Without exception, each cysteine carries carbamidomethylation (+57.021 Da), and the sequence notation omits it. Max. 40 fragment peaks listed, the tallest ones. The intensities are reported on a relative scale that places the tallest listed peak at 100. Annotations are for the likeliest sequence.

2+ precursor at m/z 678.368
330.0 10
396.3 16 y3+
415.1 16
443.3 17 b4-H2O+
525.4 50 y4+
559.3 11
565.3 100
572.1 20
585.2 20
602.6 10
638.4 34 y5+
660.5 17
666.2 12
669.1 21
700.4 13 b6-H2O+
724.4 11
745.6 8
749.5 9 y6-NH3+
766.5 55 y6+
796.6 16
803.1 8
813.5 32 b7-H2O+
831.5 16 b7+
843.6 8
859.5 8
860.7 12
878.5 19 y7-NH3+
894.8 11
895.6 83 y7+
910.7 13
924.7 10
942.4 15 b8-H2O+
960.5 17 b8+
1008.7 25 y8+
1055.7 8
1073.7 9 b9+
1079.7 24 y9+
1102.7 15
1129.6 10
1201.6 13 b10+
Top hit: EFALEQIELQK(+8) 99%
Modifications: a heavy SILAC label on K11 | Molecular formula: C55[13C]6H98N12[15N]2O20 | Calculated mass: 1354.7224 Da | Explained intensity: 54% | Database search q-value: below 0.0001 | Measured neutral mass: 1354.721 Da | Order taken from the database: E1-F2

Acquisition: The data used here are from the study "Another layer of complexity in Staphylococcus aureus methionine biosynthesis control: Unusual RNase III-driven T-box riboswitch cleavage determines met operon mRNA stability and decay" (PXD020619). Sample species: Staphylococcus aureus subsp. aureus str. Newman. Experimental condition: strain: Newman; material: cells; medium: chemically defined medium without methionine; treatment: methionine addition after methionine deprivation; dose: 10 mM methionine. The proteins were cleaved with trypsin. MS2 resolution: low (0.5 m/z tolerance).